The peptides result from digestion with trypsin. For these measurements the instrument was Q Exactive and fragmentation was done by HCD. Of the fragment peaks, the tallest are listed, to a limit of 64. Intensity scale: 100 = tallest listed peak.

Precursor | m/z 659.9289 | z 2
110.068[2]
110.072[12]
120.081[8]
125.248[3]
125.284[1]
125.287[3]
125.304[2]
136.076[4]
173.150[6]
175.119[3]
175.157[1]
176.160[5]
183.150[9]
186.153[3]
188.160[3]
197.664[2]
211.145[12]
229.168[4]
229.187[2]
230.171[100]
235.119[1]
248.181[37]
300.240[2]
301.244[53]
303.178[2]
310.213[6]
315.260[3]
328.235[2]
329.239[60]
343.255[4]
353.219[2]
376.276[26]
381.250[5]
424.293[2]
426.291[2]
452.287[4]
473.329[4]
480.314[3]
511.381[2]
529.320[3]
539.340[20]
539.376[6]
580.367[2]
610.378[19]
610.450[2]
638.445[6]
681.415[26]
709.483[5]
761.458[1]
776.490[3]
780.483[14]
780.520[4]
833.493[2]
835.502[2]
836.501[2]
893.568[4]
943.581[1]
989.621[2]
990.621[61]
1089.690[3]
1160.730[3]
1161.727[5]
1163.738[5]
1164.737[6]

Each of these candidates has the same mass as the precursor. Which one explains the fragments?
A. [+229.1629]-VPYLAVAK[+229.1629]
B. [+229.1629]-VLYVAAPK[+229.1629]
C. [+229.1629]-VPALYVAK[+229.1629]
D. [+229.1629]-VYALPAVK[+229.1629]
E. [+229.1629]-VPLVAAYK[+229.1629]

Candidate E, [+229.1629]-VPLVAAYK[+229.1629]. Count of matched b and y ions: 6 for A, 5 for B, 6 for C, 4 for D and 14 for E.

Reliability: firm, 99%
Assignments: 136.076 (immonium Y), 183.150 (internal PL-CO), 211.145 (internal PL), 230.171 (whole tag), 301.244 (a1), 310.213 (internal PLV), 329.239 (b1), 376.276 (y1), 381.250 (internal PLVA), 426.291 (b2), 452.287 (internal PLVAA), 511.381 (a3), 539.340 (y2), 539.376 (b3), 610.378 (y3), 610.450 (a4), 638.445 (b4), 681.415 (y4), 709.483 (b5), 780.483 (y5), 780.520 (b6), 893.568 (y6), 943.581 (b7), 990.621 (y7)